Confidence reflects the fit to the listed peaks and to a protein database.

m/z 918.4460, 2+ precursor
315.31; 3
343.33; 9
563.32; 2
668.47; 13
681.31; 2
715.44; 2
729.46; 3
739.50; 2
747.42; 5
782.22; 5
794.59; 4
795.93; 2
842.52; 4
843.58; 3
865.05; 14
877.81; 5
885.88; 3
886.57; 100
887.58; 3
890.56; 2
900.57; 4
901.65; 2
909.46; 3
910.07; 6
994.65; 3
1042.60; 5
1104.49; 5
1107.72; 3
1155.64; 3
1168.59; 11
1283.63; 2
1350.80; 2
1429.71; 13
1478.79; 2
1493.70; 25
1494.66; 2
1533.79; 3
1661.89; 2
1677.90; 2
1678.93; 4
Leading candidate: (+229.16)-IPIDNM(+15.99)TNEMEQR
Certainty: 95%
Other contenders: n/a
Molecular formula: C72[13C]4H127N20[15N]O27S2
Calculated mass: 1834.8756 Da
Explained intensity: 28%
Bond coverage: 6 of 12
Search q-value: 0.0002
Protein match: Integrator complex subunit 7 (INTS7, Q9NVH2)
Position in protein: 868-880
Species: Homo sapiens
Precursor neutral mass: 1834.877 Da
Fragment matches:
- y4, 563.32
- y9, 1168.59
- y10, 1283.63
- y12, 1493.70
- y12²⁺, 747.42
- b1, 343.33
- b4, 668.47
- b11, 1533.79
- b12, 1661.89
- a1, 315.31
- p-H2O²⁺, 909.46
- y12 iso1, 1494.66

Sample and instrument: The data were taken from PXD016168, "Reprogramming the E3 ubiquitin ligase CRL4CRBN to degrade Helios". In terms of species, the sample is from Homo sapiens. Experimental condition: run type: fraction series; strain: Jurkat; material: cells; health: T-cell acute lymphoblastic leukemia cell line; time: 4 hours; tmt channels: vehicle (DMSO) x3, ALV1 1 µM, ALV2 1 µM; fraction: 11. Protease for the digest: trypsin. Precursors were fragmented using CID; instrument: Orbitrap Fusion Lumos. Low-resolution MS/MS; allow 0.5 m/z on fragment masses.